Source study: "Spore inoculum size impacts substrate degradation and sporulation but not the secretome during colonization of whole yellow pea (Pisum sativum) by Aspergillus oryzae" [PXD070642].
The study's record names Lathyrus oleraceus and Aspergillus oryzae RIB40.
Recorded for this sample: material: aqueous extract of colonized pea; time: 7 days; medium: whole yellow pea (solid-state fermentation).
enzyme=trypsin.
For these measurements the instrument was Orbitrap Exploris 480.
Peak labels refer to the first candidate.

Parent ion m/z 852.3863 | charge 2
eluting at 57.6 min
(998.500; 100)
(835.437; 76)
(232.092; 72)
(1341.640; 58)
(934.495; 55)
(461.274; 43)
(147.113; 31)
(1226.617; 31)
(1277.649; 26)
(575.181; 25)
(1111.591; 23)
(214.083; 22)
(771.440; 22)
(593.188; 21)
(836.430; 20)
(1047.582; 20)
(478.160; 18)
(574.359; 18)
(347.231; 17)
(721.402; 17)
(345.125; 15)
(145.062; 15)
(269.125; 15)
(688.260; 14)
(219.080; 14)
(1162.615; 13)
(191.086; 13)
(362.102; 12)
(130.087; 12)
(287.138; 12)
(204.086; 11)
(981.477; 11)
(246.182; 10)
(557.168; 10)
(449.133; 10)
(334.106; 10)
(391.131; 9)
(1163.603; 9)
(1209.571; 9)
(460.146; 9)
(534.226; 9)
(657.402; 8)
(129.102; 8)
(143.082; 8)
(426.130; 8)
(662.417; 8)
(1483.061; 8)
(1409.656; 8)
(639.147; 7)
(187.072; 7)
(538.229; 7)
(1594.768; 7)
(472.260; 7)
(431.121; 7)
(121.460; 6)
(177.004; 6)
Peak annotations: 147.113: y1, 246.182: y2, 347.231: y3, 461.274: y4, 574.359: y5, 835.437: y7, 998.500: y8, 1111.591: y9, 1226.617: y10, 1341.640: y11, 145.062: b2, 232.092: b3, 478.160: b5, 593.188: b6, 129.102: y1-H2O, 130.087: y1-NH3, 771.440: y7-CH4SO, 981.477: y8-NH3, 1047.582: y9-CH4SO, 1162.615: y10-CH4SO, 1277.649: y11-CH4SO, 214.083: b3-H2O, 345.125: b4-H2O, 575.181: b6-H2O, 688.260: b7-H2O, 191.086: int SM-CO, 219.080: int SM, 334.106: int SMD, 362.102: int MDD, 391.131: int GSMD, 449.133: int SMDD
Ranking:
  SGSMDDLYNM(ox)INTVK	firm, 99%
PTMs: oxidation on M10; Monoisotopic mass: 1702.7542 Da; Precursor error: +2.2 ppm; Specificity: one end was not made by the enzyme; Residues the ladder does not order: S1-G2, N9-M10